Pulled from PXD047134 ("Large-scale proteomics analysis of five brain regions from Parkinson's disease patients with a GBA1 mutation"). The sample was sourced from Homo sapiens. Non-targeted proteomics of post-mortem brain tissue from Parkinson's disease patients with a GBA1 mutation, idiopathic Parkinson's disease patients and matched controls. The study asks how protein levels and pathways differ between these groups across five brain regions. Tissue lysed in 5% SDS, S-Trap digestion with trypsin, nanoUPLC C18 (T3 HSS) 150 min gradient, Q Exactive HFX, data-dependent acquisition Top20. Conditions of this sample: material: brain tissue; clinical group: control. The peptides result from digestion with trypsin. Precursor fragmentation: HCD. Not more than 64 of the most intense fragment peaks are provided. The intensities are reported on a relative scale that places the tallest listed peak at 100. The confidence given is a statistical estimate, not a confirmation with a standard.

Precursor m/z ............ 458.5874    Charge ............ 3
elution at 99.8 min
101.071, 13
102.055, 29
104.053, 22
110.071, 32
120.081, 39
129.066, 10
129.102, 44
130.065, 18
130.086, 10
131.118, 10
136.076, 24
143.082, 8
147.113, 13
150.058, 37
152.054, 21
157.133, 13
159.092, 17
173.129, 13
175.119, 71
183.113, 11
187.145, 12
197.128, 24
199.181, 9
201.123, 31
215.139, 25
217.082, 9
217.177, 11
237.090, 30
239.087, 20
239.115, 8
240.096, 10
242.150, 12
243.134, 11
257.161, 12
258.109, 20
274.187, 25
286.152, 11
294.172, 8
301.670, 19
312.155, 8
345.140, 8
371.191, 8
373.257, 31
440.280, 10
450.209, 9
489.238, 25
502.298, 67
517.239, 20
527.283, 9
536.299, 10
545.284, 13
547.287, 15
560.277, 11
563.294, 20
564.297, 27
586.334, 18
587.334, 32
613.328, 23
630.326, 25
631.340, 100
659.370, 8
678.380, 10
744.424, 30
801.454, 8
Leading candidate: MKQEILEEVVR, probability 0.99
Elemental formula: C59H104N16O19S
Precursor mass error: +1.4 ppm
Explained intensity: 36%
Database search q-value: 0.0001
Organism: Homo sapiens
Neutral mass: 1372.740 Da
Stretches of unproven order: M1-E4
Peak labels: 101.07 is Imm-Q | 102.06 is Imm-E | 104.05 is Imm-M | 175.12 is y1 | 257.16 is y2-NH3 | 274.19 is y2 | 371.19 is int. QEI | 373.26 is y3 | 502.30 is y4 | 517.24 is b4 | 613.33 is y5-H2O | 630.33 is b5 | 631.34 is y5 | 744.42 is y6